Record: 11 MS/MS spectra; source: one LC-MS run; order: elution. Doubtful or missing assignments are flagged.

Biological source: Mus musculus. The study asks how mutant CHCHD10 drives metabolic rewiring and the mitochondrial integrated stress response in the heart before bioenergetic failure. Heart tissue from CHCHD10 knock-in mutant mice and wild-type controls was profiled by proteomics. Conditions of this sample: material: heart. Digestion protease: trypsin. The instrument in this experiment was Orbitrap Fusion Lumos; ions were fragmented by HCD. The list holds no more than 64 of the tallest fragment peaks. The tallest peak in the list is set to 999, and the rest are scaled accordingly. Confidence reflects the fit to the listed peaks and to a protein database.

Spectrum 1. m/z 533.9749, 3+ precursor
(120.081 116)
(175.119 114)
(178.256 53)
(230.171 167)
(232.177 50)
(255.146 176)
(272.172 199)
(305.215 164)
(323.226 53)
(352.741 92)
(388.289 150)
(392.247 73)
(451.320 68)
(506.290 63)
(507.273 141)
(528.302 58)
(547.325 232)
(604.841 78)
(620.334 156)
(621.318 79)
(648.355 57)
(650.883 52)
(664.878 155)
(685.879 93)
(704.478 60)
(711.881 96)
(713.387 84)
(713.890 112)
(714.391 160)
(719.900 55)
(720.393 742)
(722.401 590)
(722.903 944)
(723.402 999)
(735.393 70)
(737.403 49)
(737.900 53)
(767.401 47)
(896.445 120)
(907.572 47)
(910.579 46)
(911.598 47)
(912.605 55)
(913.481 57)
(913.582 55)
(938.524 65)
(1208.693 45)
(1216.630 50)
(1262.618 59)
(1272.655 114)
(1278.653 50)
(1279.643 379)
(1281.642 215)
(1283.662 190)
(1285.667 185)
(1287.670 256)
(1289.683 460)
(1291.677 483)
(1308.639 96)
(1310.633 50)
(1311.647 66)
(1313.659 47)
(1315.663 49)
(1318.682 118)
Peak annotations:
y1 +R	175.119
y2 +P	272.172
y3 +K[TMTpro]	704.478
y3²⁺	352.741
y6²⁺ +NFQ	547.325
y7²⁺ +N[Deamidated]	604.841
b1 +[TMTpro]-S	392.247
b2 +N[Deamidated]	507.273
b3 +N	621.318
b5 +FQ	896.445
b6²⁺ +K[TMTpro]	664.878
y2-NH3	255.146
prec-NH3³⁺	528.302
immonium F	120.081
whole tag	305.215
Possible identities:
1. [TMTpro]-SN[Deamidated]NFQK[TMTpro]PR (prob. 0.50)
2. [TMTpro]-SNNFQ[Deamidated]K[TMTpro]PR (prob. 0.45)

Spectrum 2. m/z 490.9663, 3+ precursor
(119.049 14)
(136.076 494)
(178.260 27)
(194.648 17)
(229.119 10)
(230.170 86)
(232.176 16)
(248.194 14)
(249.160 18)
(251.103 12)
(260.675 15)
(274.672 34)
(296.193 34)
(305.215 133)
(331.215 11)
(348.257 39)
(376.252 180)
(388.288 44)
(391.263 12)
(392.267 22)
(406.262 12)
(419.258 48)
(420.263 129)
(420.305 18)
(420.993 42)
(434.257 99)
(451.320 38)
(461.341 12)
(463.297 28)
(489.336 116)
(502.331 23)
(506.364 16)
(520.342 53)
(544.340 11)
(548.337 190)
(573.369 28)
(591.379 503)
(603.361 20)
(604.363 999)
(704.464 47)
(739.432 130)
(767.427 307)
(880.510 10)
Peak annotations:
y1 +K[TMTpro]	451.320
y2 +S[Dehydrated]	520.342
y2²⁺	260.675
y3 +A	591.379
y3²⁺	296.193
y4 +I	704.464
b1 +[TMTpro]-A	376.252
b2 +L	489.336
b3 +D	604.363
b4 +Y	767.427
b5 +I	880.510
y2-H2O	502.331
y3-H2O	573.369
a1	348.257
a2	461.341
a4	739.432
internal LD	229.119
immonium Y	136.076
whole tag	305.215
Possible identities:
1. [TMTpro]-ALDYIAS[Dehydrated]K[TMTpro] (prob. 0.90)
Modifications: a TMTpro tag on the N-terminus, dehydration on S7 and a TMTpro tag on K8

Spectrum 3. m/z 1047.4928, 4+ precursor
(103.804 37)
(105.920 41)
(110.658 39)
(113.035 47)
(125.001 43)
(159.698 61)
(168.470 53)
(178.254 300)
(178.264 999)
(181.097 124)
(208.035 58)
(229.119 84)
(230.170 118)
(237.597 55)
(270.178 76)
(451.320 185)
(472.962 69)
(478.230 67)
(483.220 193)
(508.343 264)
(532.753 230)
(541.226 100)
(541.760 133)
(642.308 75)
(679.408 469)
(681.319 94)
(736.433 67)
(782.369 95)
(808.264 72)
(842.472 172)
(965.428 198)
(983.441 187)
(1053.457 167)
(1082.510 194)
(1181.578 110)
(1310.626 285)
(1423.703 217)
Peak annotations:
y1 +K[TMTpro]	451.320
y2 +G	508.343
y4 +GN	679.408
y5 +Y	842.472
y17²⁺	1053.457
b3 +[TMTpro]-C[Carbamidomethyl]SE	681.319
b4 +T	782.369
b7 +GGS	983.441
b8 +V	1082.510
b9 +V	1181.578
b10 +E	1310.626
b11 +L	1423.703
b7-H2O	965.428
internal VE	229.119
internal PSGPSD	541.226
Possible identities:
1. [TMTpro]-C[Carbamidomethyl]SETGGSVVELP[Oxidation]TVSQEPSGPSDSETDC[Carbamidomethyl]MYGNGK[TMTpro] picked at isotope +1 (prob. 0.50)
2. [TMTpro]-C[Carbamidomethyl]SETGGSVVELPTVSQEPSGPSDSETDC[Carbamidomethyl]M[Oxidation]YGNGK[TMTpro] picked at isotope +1 (prob. 0.25)
3. [TMTpro]-C[Carbamidomethyl]SETGGSVVELPTVSQEP[Oxidation]SGPSDSETDC[Carbamidomethyl]MYGNGK[TMTpro] picked at isotope +1 (prob. 0.05)
4. [TMTpro]-C[Carbamidomethyl]SETGGSVVELPTVSQEPSGP[Oxidation]SDSETDC[Carbamidomethyl]MYGNGK[TMTpro] picked at isotope +1 (prob. 0.05)

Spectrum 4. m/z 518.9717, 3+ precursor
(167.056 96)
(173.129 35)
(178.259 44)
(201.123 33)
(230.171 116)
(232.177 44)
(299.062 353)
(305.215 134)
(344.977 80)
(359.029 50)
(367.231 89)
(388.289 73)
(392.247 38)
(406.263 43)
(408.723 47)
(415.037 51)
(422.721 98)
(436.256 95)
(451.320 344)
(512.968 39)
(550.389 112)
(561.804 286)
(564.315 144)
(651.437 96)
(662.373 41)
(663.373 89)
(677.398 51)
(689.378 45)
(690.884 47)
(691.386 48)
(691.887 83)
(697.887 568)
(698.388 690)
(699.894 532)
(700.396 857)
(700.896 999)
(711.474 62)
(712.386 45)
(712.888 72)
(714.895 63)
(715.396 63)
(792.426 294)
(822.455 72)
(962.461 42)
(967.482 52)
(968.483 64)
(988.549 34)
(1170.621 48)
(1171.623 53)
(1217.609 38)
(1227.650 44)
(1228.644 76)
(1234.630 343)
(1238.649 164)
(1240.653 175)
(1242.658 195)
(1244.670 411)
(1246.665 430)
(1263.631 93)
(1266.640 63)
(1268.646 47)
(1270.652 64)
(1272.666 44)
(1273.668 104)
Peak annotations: none
Possible identities: no peptide assigned

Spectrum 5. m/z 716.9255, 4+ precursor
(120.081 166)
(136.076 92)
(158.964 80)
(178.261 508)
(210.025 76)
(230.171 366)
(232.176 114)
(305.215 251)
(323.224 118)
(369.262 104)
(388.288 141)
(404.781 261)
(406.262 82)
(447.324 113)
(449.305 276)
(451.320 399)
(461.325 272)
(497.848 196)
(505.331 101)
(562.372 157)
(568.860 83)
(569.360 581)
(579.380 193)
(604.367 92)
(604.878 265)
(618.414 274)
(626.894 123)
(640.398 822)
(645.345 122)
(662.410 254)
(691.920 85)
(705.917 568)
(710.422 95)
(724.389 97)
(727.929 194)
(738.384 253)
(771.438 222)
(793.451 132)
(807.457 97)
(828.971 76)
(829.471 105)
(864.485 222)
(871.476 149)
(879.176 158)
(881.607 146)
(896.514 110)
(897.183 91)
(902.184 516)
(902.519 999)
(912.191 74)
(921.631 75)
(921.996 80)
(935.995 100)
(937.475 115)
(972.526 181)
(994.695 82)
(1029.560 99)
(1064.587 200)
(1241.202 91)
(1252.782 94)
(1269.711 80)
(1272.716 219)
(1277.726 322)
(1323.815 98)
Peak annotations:
y1 +K[TMTpro]	451.320
y7²⁺	727.929
y8²⁺ +M	793.451
y9²⁺ +A	828.971
y10²⁺ +A	864.485
y11²⁺ +D	921.996
y12²⁺ +T	972.526
y14²⁺ +AI	1064.587
b1²⁺ +[TMTpro]-K[TMTpro]	369.262
b2²⁺ +A	404.781
b3 +I	921.631
b3²⁺	461.325
b5²⁺ +TD	569.360
b6²⁺ +A	604.878
b7²⁺ +A	640.398
b8²⁺ +M	705.917
whole tag	305.215
y9²⁺+i	829.471
Possible identities:
1. [TMTpro]-K[TMTpro]AITDAAMM[Oxidation]AE[Dehydrated]ELK[TMTpro]K[TMTpro] (prob. 0.45)
2. [TMTpro]-K[TMTpro]AITDAAMM[Oxidation]AEE[Dehydrated]LK[TMTpro]K[TMTpro] (prob. 0.45)

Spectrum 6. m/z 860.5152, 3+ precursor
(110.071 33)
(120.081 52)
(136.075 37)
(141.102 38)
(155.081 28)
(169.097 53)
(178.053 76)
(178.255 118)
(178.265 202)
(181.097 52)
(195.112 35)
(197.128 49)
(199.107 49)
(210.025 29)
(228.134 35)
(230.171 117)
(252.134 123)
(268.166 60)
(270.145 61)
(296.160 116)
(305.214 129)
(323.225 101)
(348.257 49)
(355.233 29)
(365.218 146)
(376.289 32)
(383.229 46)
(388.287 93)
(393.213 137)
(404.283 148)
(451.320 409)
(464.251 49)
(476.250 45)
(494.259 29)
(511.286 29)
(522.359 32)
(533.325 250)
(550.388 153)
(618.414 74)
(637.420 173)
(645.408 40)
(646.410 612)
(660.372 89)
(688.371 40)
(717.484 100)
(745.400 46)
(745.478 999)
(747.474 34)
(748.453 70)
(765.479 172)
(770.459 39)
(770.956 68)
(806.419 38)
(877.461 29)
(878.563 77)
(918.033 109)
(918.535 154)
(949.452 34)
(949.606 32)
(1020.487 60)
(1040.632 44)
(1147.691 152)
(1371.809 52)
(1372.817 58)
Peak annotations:
y1 +K[TMTpro]	451.320
y2 +V	550.388
y3 +S	637.420
y4 +Q	765.479
y5 +I	878.563
y6 +A	949.606
y8 +PT	1147.691
y10 +E[Dehydrated]I	1371.809
y12²⁺ +PA	770.459
y15²⁺ +PPT	918.033
b1 +[TMTpro]-V	404.283
b2 +E	533.325
b3 +L	646.410
b4 +V	745.478
b7 +PPT	1040.632
y4-H2O	747.474
y4-NH3	748.453
a1	376.289
a3	618.414
a4	717.484
internal PA-CO	141.102
internal PA	169.097
internal PT-H2O	181.097
internal PP	195.112
internal VP	197.128
internal PT	199.107
internal TPA-H2O	252.134
internal TPA	270.145
internal PPT	296.160
internal IPTA	383.229
internal PPTP	393.213
internal PPTPA	464.251
internal PTAIQ	511.286
whole tag	305.214
y12²⁺+i	770.956
y15²⁺+i	918.535
y10+i	1372.817
Possible identities:
1. [TMTpro]-VELVPPTPAE[Dehydrated]IPTAIQSVK[TMTpro] (prob. 0.85)
2. something unlisted (prob. 0.15)
Modifications: a TMTpro tag on the N-terminus, dehydration on E10 and a TMTpro tag on K19

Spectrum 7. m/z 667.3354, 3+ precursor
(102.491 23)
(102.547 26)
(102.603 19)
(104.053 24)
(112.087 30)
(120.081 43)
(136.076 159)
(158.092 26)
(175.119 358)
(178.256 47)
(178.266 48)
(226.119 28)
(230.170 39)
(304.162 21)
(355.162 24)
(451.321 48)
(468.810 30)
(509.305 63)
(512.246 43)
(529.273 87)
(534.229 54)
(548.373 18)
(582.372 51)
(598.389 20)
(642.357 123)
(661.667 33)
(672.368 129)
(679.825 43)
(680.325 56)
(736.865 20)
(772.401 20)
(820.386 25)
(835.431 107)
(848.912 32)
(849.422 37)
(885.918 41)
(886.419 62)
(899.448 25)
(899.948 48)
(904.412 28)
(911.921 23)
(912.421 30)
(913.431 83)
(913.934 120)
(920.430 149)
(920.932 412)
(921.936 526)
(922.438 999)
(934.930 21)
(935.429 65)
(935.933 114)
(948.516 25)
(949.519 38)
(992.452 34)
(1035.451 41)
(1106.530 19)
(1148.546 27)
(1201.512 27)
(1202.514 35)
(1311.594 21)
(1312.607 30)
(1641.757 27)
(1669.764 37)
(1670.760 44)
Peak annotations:
y1 +R	175.119
y2 +E	304.162
y4 +PQ	529.273
y5 +L	642.357
b2 +[TMTpro]-GF	509.305
b3 +Y	672.368
b4 +Y	835.431
b5 +L	948.516
y1-NH3	158.092
y4-NH3	512.246
y7-NH3	904.412
y8-NH3	1035.451
y9-NH3	1148.546
y10-NH3	1311.594
internal PQE	355.162
immonium M	104.053
immonium R-NH3	112.087
immonium F	120.081
immonium Y	136.076
y10-NH3+i	1312.607
Possible identities:
1. [TMTpro]-GFYYLMQELPQER + a sodium ion in place of a proton (+21.982 Da) (site open) (prob. 0.90)

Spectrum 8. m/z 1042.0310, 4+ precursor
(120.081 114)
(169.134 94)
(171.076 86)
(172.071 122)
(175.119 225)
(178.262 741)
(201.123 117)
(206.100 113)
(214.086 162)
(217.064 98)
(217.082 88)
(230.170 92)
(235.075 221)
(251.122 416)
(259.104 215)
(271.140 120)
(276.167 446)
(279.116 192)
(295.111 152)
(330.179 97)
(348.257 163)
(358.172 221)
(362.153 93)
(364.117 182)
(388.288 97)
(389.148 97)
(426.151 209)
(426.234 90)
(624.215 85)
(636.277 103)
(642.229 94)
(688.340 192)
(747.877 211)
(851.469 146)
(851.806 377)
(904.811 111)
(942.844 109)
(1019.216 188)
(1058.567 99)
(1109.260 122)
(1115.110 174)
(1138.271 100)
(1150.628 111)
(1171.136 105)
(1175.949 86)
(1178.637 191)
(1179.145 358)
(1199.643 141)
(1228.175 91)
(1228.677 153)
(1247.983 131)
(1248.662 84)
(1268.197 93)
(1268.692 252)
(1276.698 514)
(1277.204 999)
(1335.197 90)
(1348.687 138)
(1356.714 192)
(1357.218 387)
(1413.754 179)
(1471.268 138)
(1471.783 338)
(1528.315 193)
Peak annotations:
y1 +R	175.119
y2 +T	276.167
y5 +PWE	688.340
y12²⁺	747.877
y18²⁺	1178.637
y19²⁺ +V	1228.175
y20²⁺ +P	1276.698
y20³⁺	851.469
y21²⁺ +C[Carbamidomethyl]	1356.714
y21³⁺	904.811
b2 +M[Oxidation]F	295.111
b3 +M	426.151
b5 +SE	642.229
y20-NH3²⁺	1268.197
b3-CH4SO	362.153
b5-H2O	624.215
internal SGN	259.104
internal GNV	271.140
internal SGNV	358.172
internal DIC[Carbamidomethyl]	389.148
immonium F	120.081
y20³⁺+i	851.806
y18²⁺+i	1179.145
y19²⁺+i	1228.677
y20-NH3²⁺+i	1268.692
y20²⁺+i	1277.204
y21²⁺+i	1357.218
Possible identities:
1. M[Oxidation]FMSELSGNVIDIC[Carbamidomethyl]PVGALTSK[TMTpro]PYAFTARPWETR (prob. 0.45)
2. MFM[Oxidation]SELSGNVIDIC[Carbamidomethyl]PVGALTSK[TMTpro]PYAFTARPWETR (prob. 0.45)

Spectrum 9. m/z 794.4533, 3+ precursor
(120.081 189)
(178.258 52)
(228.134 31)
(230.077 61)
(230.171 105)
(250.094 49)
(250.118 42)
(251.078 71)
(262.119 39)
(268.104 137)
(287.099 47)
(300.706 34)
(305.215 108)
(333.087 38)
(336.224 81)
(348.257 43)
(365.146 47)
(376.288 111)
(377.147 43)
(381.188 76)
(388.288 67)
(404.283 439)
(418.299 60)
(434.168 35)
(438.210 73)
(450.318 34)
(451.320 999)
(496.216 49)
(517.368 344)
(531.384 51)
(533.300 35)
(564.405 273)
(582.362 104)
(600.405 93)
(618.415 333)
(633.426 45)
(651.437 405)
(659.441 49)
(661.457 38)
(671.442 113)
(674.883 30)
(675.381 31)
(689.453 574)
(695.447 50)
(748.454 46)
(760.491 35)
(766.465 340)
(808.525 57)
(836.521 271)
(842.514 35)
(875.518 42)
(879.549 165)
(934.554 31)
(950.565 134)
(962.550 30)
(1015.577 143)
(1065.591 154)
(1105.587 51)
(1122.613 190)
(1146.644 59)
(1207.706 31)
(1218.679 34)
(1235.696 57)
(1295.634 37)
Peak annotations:
y1 +K[TMTpro]	451.320
y2 +L	564.405
y3 +S	651.437
y4 +D	766.465
y5 +L	879.549
b1 +[TMTpro]-V	404.283
b2 +I	517.368
b3 +T	618.415
b4 +A	689.453
b5 +F	836.521
b6 +N	950.565
y3-H2O	633.426
y4-H2O	748.454
b3-H2O	600.405
b4-H2O	671.442
a1	376.288
a4	661.457
a5	808.525
internal FN	262.119
immonium F	120.081
whole tag	305.215
Possible identities:
1. [TMTpro]-VITAFNEGLN[Deamidated]HLDSLK[TMTpro] picked at isotope +1 (prob. 0.85)
2. something unlisted (prob. 0.15)
Modifications: a TMTpro tag on the N-terminus, deamidation on N10 and a TMTpro tag on K16

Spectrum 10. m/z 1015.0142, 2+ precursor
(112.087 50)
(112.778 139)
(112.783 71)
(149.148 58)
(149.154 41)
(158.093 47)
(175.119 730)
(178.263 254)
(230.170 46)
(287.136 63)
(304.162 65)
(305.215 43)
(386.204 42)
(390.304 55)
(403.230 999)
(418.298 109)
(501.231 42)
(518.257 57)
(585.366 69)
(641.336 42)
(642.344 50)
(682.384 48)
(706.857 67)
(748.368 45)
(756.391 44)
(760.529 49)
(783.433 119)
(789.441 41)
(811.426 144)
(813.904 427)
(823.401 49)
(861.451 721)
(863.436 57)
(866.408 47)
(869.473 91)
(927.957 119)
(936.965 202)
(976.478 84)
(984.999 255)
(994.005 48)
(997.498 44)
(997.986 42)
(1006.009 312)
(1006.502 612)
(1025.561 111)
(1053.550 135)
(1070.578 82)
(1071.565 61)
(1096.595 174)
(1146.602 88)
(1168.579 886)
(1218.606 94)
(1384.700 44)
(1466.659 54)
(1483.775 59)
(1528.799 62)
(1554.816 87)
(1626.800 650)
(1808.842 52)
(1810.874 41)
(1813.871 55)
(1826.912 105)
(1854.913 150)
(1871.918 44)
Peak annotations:
y1 +R	175.119
y2 +E	304.162
y3 +V	403.230
y4 +D	518.257
y6 +MV	748.368
y7 +L	861.451
y8 +D	976.478
y10 +IE	1218.606
b1 +[TMTpro]-L	418.298
b4 +QNE[Cation:Na]	811.426
b6 +IE	1053.550
b7 +D	1168.579
b11	1626.800
b13 +VE	1854.913
y1-NH3	158.093
y2-NH3	287.136
y3-NH3	386.204
y4-NH3	501.231
y12-NH3	1466.659
a1	390.304
a4	783.433
a6	1025.561
a13	1826.912
prec-H2O²⁺	1006.009
prec-NH3²⁺	1006.502
immonium R-NH3	112.087
whole tag	305.215
Possible identities:
1. [TMTpro]-LQNEIEDLMVDVER with a sodium ion in place of a proton (+21.982 Da) (unlocalised) (prob. 0.90)

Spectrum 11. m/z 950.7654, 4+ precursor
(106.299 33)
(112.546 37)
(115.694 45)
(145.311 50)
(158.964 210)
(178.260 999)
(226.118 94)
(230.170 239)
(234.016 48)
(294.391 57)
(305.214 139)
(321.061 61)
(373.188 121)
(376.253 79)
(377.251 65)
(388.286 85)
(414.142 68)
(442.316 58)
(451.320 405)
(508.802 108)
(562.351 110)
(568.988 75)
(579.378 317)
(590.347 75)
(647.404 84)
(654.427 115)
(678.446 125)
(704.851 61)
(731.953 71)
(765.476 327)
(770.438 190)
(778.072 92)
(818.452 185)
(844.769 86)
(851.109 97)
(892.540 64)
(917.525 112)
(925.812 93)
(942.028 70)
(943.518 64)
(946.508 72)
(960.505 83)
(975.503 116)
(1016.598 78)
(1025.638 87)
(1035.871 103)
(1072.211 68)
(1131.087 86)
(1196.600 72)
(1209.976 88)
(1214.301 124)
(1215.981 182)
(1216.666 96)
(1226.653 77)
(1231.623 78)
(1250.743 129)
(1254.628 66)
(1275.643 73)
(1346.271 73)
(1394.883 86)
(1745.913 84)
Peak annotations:
y1 +K[TMTpro]	451.320
y2 +Q	579.378
y3 +V	678.446
y4 +S	765.476
y6 +FL	1025.638
y8 +PQ	1250.743
y14²⁺	960.505
b1 +[TMTpro]-A	376.253
b7²⁺	647.404
b9²⁺ +MD	770.438
b15²⁺	1131.087
y2-NH3	562.351
b17-NH3²⁺	1231.623
prec-NH3⁴⁺	946.508
internal PQF	373.188
whole tag	305.214
Possible identities:
1. [TMTpro]-AGLSLK[TMTpro]DMDLIDVNEAFAPQFLSVQK[TMTpro] and a calcium ion in place of two protons (+37.947 Da), position not fixed by the fragments (prob. 0.40)
2. something unlisted (prob. 0.60)